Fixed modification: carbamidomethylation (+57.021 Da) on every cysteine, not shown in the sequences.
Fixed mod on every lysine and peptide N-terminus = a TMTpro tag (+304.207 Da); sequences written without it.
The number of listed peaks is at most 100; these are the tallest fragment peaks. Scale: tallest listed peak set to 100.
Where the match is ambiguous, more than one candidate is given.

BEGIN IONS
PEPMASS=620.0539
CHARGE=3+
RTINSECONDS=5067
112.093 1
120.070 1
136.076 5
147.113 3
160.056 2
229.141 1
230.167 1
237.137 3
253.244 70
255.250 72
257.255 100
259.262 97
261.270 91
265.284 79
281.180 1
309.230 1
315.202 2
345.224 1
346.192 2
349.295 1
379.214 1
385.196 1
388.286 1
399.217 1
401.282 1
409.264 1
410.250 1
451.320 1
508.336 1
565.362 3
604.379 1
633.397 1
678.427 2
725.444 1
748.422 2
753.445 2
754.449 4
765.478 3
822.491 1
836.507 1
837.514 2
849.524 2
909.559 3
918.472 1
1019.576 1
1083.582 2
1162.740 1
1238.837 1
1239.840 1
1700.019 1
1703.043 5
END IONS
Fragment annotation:
ion	m/z
y6-NH3 2+	410.250
y1	451.320
y2	508.336
y3	565.362
y5	765.478
y6	836.507
b3	909.559
Best candidate: KGDIASLGGK
Assignment confidence: 0.90
Calculated mass: 1857.1505 Da
Backbone bonds with an ion: 6 of 9
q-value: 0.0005

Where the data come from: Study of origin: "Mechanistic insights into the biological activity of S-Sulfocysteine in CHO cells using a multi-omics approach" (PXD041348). This sample is of Cricetulus griseus origin. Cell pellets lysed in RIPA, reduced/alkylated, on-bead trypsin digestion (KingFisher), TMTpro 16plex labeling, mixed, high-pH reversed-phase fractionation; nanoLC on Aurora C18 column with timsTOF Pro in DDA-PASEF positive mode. Recorded for this sample: run type: fraction series; strain: CHO-K1 GS; material: cells; extract: tryptic peptides, high pH reversed-phase fraction; fraction: fraction 4. Proteolytic enzyme: trypsin. The instrument used was timsTOF Pro.